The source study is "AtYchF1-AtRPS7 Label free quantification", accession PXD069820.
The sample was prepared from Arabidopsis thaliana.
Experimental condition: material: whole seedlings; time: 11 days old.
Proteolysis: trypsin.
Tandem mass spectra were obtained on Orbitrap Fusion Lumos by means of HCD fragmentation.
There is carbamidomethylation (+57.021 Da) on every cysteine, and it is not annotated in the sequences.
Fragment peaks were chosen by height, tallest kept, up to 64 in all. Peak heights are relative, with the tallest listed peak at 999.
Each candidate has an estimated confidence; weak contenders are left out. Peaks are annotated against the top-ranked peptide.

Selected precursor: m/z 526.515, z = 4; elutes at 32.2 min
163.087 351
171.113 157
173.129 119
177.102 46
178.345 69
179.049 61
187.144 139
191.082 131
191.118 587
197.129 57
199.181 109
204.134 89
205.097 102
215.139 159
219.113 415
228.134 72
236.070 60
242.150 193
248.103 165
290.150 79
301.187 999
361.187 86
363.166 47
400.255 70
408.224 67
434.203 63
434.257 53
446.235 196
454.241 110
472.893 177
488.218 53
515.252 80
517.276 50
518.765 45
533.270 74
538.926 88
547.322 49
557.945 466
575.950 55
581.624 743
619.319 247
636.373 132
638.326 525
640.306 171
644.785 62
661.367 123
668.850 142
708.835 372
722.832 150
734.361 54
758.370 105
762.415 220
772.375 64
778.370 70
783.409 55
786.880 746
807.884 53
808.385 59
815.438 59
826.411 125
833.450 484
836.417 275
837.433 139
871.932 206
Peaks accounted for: 454.241 y7^2; 518.765 y8^2 +E; 640.306 y10^2 +NE; 708.835 y11^2 +H; 472.893 y11^3; 758.370 y12^2 +V; 786.880 y13^2 +G; 836.417 y14^2 +V; 557.945 y14^3; 871.932 y15^2 +A; 581.624 y15^3; 619.319 y16^3 +L; 638.326 y17^3 +G; 191.082 b1 +[Carbamyl]-F; 248.103 b2 +G; 361.187 b3 +L; 778.370 y13-NH3^2; 163.087 a1; 171.113 GL internal; 228.134 AVG internal; 242.150 GLA internal
Interpretation: [Carbamyl]-FGLAVGVHNEEGRDEFRK
Confidence: likely, 80%
Alternative assignments: something unlisted (unlikely, 20%)
Neutral mass: 2102.031 Da